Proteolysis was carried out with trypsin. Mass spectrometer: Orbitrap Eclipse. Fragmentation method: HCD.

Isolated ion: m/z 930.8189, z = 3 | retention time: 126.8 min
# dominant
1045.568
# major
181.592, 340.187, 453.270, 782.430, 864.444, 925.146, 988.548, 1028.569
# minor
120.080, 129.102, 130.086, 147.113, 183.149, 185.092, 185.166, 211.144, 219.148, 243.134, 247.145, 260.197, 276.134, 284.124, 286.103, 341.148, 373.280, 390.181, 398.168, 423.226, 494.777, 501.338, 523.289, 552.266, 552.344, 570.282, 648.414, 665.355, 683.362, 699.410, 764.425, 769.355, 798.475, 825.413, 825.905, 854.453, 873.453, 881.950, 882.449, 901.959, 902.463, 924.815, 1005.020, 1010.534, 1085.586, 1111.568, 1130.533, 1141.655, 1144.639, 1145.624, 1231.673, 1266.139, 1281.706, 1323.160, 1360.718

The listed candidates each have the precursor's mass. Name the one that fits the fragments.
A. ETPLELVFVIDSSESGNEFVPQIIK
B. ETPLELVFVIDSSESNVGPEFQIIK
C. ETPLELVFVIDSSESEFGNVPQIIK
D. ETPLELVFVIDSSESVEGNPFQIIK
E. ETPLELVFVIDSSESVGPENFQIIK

Best fit: E
Matched b and y ions per candidate: 15 for A, 16 for B, 15 for C, 18 for D and 20 for E.

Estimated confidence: 99%
Marked peaks:
147.113	y1
260.197	y2
373.280	y3
501.338	y4
648.414	y5
988.548	y8
494.777	y8^2+
1045.568	y9
523.289	y9^2+
1144.639	y10
1231.673	y11
1360.718	y12
825.413	y15^2+
881.950	y16^2+
1005.020	y18^2+
570.282	b5
683.362	b6
782.430	b7
1028.569	b9
1141.655	b10
129.102	y1-H2O
130.086	y1-NH3
423.226	b4-H2O
552.266	b5-H2O
665.355	b6-H2O
764.425	b7-H2O
924.815	precursor-H2O^3+
925.146	precursor-NH3^3+
183.149	internal-PL-CO
211.144	internal-PL
219.148	internal-VF-CO
243.134	internal-LE
247.145	internal-VF
276.134	internal-FQ
284.124	internal-GPE
340.187	internal-PLE
341.148	internal-PEN
390.181	internal-NFQ
398.168	internal-GPEN
453.270	internal-PLEL
552.344	internal-PLELV
699.410	internal-PLELVF
120.080	imm. F
882.449	y16^2+ 13C